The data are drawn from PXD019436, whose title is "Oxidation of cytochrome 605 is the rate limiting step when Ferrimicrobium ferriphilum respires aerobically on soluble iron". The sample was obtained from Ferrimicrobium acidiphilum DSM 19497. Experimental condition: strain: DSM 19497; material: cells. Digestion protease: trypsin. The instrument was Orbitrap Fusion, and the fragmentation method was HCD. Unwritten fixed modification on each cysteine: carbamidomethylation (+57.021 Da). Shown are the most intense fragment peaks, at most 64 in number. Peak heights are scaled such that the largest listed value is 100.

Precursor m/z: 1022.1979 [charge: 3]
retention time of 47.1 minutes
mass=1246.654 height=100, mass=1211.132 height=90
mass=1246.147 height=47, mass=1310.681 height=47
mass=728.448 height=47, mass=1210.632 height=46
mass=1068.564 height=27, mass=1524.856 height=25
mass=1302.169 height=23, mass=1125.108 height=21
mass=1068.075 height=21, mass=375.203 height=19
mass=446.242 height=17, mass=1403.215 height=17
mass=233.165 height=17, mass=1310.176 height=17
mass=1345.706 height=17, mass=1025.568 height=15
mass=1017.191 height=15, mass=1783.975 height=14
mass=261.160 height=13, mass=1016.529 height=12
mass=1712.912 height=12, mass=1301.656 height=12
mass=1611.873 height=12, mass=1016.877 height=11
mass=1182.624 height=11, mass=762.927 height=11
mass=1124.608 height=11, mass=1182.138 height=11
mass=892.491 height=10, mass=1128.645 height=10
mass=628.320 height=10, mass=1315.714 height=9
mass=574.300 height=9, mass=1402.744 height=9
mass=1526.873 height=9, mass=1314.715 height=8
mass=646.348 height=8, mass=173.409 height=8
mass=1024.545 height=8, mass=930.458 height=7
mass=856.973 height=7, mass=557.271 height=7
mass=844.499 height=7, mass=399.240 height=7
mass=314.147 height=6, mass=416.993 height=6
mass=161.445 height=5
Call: FLNAQAGDLSTYATSPIWSVVDGPWKLK (very high, 99%)
Theoretical neutral mass: 3063.5706 Da; Error: +0.4 ppm; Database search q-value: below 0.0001; Protein match: Periplasmic oligopeptide-binding protein (oppA, A0A0D8FXN5); Location: 243-270; Neutral mass: 3063.572 Da
Identified fragments:
m/z 1246.654: y23++ iso1
m/z 1211.132: y22++ iso1
m/z 1246.147: y23++
m/z 1310.681: y24++ iso1
m/z 728.448: y6+
m/z 1210.632: y22++
m/z 1524.856: y13+
m/z 1302.169: y24-NH3++ iso1
m/z 1125.108: y20++ iso1
m/z 1068.075: y19++
m/z 375.203: b3+
m/z 446.242: b4+
m/z 1403.215: b26++
m/z 233.165: a2+
m/z 1310.176: y24++
m/z 1345.706: y25++
m/z 1783.975: y16+
m/z 261.160: b2+
m/z 1016.529: p-NH3+++
m/z 1301.656: y24-NH3++
m/z 1611.873: y14+
m/z 762.927: y13++
m/z 1124.608: y20++
m/z 892.491: y16++
m/z 1128.645: y10+
m/z 1315.714: y11+ iso1
m/z 574.300: b5+
m/z 1314.715: y11+
m/z 1024.545: y18++
m/z 930.458: b9+
m/z 856.973: y15++
m/z 557.271: b5-NH3+
m/z 314.147: int. NAQ